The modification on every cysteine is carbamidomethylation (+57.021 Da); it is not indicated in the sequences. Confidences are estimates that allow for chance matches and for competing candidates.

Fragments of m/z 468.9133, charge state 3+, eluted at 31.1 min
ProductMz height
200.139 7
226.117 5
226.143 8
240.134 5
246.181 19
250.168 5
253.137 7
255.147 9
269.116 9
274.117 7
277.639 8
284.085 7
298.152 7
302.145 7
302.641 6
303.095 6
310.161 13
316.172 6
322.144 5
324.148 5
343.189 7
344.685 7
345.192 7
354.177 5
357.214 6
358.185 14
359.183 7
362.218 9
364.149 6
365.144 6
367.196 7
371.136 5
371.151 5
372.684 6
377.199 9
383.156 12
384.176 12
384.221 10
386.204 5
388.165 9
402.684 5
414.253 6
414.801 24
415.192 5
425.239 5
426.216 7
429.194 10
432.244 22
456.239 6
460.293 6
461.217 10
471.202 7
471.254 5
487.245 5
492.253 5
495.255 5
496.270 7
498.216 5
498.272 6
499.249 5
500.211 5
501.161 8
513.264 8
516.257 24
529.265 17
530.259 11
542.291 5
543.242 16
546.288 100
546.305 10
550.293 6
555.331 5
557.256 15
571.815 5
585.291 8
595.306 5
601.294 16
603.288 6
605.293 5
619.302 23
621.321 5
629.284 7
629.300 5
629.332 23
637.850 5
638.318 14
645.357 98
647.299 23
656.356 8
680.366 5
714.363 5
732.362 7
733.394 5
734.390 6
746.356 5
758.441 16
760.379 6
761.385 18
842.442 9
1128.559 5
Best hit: MKNSWLVNADVK, 99%
Modified residues: none
Chemical formula: C62H101N17O18S
Calculated monoisotopic mass: 1403.7231 Da
Explained intensity: 37%
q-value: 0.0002
Marked peaks: {"246.181": "y2", "432.244": "y4", "546.288": "y5", "645.357": "y6", "758.441": "y7", "461.217": "b4", "647.299": "b5", "324.148": "b5++", "760.379": "b6", "487.245": "b8++", "529.265": "y5-NH3", "1128.559": "y10-NH3", "629.284": "b5-H2O", "619.302": "a5", "516.257": "int. KNSW"}

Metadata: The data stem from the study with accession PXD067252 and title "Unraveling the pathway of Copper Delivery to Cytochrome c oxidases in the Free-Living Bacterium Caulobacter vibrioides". Biological source: Caulobacter vibrioides NA1000. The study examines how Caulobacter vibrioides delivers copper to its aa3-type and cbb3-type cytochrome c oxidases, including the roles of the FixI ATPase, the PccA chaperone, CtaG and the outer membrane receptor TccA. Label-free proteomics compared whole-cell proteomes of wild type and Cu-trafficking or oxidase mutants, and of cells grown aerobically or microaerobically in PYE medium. Conditions of this sample: strain: NA1000; material: whole cells. Digestion: trypsin. Tandem mass spectra were obtained on timsTOF Pro.